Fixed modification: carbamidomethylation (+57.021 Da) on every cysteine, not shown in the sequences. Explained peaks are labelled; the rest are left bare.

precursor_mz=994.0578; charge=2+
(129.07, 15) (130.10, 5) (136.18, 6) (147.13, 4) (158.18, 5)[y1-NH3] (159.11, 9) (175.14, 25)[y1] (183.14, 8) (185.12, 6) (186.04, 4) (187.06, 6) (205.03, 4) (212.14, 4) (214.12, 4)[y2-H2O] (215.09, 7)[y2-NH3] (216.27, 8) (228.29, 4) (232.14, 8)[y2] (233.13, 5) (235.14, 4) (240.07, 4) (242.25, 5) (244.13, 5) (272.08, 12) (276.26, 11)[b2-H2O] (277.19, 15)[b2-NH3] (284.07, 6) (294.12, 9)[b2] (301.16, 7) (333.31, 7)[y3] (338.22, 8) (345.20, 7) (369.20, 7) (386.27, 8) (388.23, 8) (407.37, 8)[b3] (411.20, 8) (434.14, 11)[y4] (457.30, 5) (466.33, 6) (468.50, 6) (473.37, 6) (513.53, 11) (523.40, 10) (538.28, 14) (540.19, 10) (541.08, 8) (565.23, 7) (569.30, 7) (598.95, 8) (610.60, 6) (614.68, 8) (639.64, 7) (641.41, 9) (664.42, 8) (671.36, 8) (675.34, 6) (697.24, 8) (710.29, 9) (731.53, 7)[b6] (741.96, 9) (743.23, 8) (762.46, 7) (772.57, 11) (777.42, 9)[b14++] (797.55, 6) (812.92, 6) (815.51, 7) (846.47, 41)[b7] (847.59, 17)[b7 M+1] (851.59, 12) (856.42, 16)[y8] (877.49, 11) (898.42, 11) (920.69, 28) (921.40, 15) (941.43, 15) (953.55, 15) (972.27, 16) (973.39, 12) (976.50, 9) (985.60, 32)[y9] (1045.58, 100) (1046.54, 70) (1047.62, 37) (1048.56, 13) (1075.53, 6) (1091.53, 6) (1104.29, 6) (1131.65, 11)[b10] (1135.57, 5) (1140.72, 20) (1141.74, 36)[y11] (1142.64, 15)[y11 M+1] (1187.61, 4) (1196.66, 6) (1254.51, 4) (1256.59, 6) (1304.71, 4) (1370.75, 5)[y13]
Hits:
1. HRIPLNDVGEPVLITTGR [0.99]
Elemental formula: C87H147N27O26
Calculated mass: 1986.1011 Da
Precursor mass error: -0.0 ppm
Share of listed intensity explained: 27%
Bonds covered: 11 of 17
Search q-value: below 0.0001
Protein match: Precorrin-6A synthase (Deacetylating) (cobF, A0R3P7)
Position in protein: 150-167
Organism: Mycolicibacterium smegmatis
Observed mass: 1986.101 Da

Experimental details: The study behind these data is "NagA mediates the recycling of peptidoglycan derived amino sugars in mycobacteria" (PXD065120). The analysed material came from Mycolicibacterium smegmatis. Sample conditions: material: whole cells; medium: Middlebrook 7H9; time: mid-exponential phase (OD600 0.8); genotype: wild type. Cleavage enzyme: trypsin. Note that the instrument was Orbitrap Fusion. Fragments were measured at unit resolution, so match them within 0.5 m/z.